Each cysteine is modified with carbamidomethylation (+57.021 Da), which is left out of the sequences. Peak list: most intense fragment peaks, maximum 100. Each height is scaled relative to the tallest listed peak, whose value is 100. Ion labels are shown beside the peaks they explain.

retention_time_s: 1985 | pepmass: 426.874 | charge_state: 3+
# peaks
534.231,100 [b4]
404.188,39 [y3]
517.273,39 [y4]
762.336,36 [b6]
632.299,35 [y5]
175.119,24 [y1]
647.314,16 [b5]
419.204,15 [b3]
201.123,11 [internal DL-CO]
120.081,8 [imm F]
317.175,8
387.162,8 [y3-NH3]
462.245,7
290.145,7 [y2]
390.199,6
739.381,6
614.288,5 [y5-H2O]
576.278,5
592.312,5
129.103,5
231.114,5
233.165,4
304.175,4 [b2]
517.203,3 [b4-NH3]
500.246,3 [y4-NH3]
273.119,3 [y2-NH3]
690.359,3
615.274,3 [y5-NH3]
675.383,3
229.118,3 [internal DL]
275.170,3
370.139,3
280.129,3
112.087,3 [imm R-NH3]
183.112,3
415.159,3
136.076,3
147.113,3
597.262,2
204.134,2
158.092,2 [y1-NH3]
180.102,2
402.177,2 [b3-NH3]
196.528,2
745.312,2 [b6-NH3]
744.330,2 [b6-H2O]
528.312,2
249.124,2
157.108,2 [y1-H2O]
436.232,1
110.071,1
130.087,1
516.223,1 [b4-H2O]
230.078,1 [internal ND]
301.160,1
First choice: RFDDLDLNDR 99%
Modified residues: none
Calculated monoisotopic mass: 1277.6000 Da
Bond coverage: 8 of 9
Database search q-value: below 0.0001
Protein match: Cullin family profile domain-containing protein (SMACR_06684, A0A8S8ZKM8)
Neutral mass: 1277.600 Da
Order not fixed by the main ion series: R1-F2

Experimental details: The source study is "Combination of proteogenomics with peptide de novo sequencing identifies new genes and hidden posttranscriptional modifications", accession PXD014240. The biological source of the sample is Sordaria macrospora. Sample conditions: strain: R19027 (wild type); genotype: wild type; genome: PRJNA391581; material: mycelium; time: 7 days; medium: BMM liquid medium; method: trypsin digestion, pH 8. Peptides were generated by digestion with trypsin.